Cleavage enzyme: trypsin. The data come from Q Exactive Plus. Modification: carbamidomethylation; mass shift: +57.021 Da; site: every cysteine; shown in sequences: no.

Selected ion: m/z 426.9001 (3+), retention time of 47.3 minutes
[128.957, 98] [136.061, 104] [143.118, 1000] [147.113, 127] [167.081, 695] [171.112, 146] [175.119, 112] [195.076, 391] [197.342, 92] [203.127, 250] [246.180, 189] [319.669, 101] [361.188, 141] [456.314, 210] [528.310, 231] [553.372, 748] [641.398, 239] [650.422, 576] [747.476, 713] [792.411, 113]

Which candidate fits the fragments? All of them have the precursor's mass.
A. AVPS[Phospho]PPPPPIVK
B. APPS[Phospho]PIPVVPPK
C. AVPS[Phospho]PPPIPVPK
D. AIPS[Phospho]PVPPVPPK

A, sequence AVPS[Phospho]PPPPPIVK.

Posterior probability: 0.99
Interpreted peaks: {"a2": 143.118, "y1": 147.113, "b2": 171.112, "y2": 246.180, "y4": 456.314, "y5": 553.372, "y6": 650.422, "y7": 747.476}